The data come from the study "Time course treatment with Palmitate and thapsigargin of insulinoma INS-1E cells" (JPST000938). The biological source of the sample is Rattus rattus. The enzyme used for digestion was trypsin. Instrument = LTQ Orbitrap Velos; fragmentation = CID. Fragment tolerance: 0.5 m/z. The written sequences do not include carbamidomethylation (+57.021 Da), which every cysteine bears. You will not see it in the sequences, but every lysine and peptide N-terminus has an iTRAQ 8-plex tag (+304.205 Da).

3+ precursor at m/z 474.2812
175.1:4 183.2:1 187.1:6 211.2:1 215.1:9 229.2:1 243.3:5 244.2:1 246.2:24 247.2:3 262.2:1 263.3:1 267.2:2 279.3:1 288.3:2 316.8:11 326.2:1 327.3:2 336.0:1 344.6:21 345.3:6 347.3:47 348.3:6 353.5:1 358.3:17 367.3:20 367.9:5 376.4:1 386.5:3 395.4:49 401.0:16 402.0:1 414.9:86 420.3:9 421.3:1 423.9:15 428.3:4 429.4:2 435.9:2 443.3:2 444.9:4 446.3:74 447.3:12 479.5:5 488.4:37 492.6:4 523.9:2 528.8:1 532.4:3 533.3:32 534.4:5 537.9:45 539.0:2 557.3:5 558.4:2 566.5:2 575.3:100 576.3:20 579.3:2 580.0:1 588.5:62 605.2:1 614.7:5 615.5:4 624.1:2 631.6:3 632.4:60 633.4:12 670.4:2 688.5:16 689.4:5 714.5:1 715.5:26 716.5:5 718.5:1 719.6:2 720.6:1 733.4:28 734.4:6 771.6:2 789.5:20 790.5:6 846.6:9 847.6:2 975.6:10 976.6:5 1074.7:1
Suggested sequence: DLVTLEVTAR
Conf.: 99%
Also possible: none
Modified residues: only the fixed ones; Molecular formula: C55[13C]7H109N16[15N]O20; Mass error: -1.6 ppm; Order taken from the database: none
Assigned peaks:
y1 175.1
y2 246.2
b3^2 316.8
y6^2 344.6
y3 347.3
b4^2 367.3
y7^2 395.4
b5-H2O^2 414.9
b1 420.3
b1 iso1 421.3
b5^2 423.9
y4-H2O 428.3
y4-H2O iso1 429.4
y8^2 444.9
y4 446.3
y4 iso1 447.3
b6-H2O^2 479.5
b6^2 488.4
b2 533.3
b2 iso1 534.4
b7^2 537.9
y5-H2O 557.3
y5-H2O iso1 558.4
y5 575.3
y5 iso1 576.3
b8-H2O^2 579.3
b8^2 588.5
b3 632.4
b3 iso1 633.4
y6 688.5
y6 iso1 689.4
b4-H2O 715.5
b4-H2O iso1 716.5
b4 733.4
b4 iso1 734.4
y7 789.5
y7 iso1 790.5
b5 846.6
b5 iso1 847.6
b6 975.6
b6 iso1 976.6
b7 1074.7